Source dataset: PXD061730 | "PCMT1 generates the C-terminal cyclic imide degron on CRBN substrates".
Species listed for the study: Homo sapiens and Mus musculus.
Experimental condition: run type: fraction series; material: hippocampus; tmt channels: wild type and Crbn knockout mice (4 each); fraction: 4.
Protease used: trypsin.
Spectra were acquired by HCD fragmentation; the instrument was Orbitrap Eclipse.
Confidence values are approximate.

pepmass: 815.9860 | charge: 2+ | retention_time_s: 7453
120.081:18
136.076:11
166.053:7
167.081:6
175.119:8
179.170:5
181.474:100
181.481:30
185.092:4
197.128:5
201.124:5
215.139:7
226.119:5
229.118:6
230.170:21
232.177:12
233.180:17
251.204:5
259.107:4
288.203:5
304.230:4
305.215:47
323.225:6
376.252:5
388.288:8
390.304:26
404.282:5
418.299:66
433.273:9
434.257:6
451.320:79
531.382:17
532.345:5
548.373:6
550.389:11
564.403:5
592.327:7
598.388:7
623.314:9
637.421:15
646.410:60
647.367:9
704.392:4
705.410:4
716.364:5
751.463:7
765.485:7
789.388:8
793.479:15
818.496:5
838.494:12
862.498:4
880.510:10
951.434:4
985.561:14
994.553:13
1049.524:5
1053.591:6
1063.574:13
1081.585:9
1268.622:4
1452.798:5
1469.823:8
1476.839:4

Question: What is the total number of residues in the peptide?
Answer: The peptide has 9 residues.

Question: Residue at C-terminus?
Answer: Lysine, written K.

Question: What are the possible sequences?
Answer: [TMTpro]-LIDFSNSVK[TMTpro] (99%)

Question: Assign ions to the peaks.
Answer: 451.320 = y1; 418.299 = b1; 646.410 = b3; 305.215 = tag ion; 390.304 = a1; 120.081 = F immonium; 531.382 = b2; 793.479 = b4; 637.421 = y3; 985.561 = y6; 994.553 = b6; 1063.574 = b7-H2O; 838.494 = y5; 550.389 = y2; 880.510 = b5; 1081.585 = b7; 751.463 = y4; 765.485 = a4; 229.118 = internal ID; 1053.591 = a7; 201.124 = internal ID-CO; 862.498 = b5-H2O

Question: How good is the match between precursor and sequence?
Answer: Calculated m/z 815.9866 implies an error of -0.8 ppm.

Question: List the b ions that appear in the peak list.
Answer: b1, b2, b3, b4, b5, b6 and b7.

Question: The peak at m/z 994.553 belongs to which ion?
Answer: m/z 994.553 represents b6, namely the first 6 residues (LIDFSN), charge 1+.